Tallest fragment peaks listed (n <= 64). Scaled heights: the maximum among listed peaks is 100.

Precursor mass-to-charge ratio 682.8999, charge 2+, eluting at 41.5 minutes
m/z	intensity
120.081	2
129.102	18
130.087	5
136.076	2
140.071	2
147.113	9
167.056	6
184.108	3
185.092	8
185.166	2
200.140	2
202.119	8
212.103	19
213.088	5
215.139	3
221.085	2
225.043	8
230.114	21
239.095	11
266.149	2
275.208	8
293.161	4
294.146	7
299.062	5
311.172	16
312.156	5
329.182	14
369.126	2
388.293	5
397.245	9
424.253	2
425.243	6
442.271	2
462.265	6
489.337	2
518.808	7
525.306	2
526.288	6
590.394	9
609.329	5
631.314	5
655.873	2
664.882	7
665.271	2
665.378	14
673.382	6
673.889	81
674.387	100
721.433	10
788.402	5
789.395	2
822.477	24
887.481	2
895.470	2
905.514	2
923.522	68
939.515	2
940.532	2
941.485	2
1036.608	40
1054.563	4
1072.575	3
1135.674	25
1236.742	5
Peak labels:
m/z 147.11: y1
m/z 275.21: y2
m/z 388.29: y3
m/z 489.34: y4
m/z 590.39: y5
m/z 721.43: y6
m/z 822.48: y7
m/z 923.52: y8
m/z 462.27: y8 2+
m/z 1036.61: y9
m/z 518.81: y9 2+
m/z 1135.67: y10
m/z 230.11: b2
m/z 329.18: b3
m/z 442.27: b4
m/z 129.10: y1-H2O
m/z 130.09: y1-NH3
m/z 905.51: y8-H2O
m/z 212.10: b2-H2O
m/z 213.09: b2-NH3
m/z 311.17: b3-H2O
m/z 312.16: b3-NH3
m/z 424.25: b4-H2O
m/z 425.24: b4-NH3
m/z 525.31: b5-H2O
m/z 526.29: b5-NH3
m/z 1072.58: b10-H2O
m/z 202.12: a2
m/z 673.89: p-H2O 2+
m/z 674.39: p-NH3 2+
m/z 215.14: int. IT
Leading candidate: QTVITTMTTLKK
Estimated confidence: 99%
Lower-ranked matches: none
Chemical formula: C59H109N15O19S
Calculated monoisotopic mass: 1363.7745 Da
Bond coverage: 10 of 11
Protein match: BBSome complex member BBS1 (BBS1, Q8NFJ9)
Residues: 197-208
Species: Homo sapiens
Neutral mass: 1363.785 Da
Order taken from the database: Q1-T2

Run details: Origin (species): Homo sapiens. For digestion, trypsin was used. The experiment used HCD for fragmentation.